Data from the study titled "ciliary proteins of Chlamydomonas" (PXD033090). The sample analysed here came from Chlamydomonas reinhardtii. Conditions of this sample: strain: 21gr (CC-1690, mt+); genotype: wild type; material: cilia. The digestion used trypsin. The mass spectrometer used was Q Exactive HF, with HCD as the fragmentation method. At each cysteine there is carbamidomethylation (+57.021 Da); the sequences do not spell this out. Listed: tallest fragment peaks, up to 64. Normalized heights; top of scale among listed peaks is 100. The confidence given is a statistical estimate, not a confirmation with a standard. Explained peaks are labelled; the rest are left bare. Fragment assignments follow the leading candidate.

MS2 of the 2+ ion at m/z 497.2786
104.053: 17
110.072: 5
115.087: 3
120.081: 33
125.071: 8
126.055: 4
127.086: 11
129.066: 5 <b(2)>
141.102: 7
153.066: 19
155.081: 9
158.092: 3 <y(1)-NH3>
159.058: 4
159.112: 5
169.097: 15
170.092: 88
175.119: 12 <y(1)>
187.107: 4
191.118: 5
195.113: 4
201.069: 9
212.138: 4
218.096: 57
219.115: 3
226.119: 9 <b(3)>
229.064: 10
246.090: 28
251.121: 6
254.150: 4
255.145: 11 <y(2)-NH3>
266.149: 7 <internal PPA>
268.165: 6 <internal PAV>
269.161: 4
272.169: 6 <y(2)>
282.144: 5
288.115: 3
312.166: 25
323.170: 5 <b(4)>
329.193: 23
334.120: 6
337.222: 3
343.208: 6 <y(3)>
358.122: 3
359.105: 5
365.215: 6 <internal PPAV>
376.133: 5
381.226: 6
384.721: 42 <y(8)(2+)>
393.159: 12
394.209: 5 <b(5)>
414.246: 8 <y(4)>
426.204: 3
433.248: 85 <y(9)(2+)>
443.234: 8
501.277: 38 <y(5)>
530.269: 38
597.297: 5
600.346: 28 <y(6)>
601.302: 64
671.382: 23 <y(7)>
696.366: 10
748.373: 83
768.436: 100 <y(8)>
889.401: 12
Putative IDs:
  AGPPAVSAAPR (99%)
Elemental formula: C43H72N14O13
Calculated mass: 992.5403 Da
Precursor mass error: +2.3 ppm
Explained intensity: 37%
Cleavages seen: 9 of 10
Protein: Microtubule-associated protein EB1 (CHLRE_17g741200v5, Q84TR5)
Protein positions: 160-170
Taxon: Chlamydomonas reinhardtii
Observed mass: 992.543 Da
Order taken from the database: A1-G2
Looks chimeric with: NMFASNPGR [z=2] - 246.090 is b(2) | 329.193 is y(3) | 393.159 is b(3) | 443.234 is y(4) | 530.269 is y(5) | 601.302 is y(6) | 748.373 is y(7)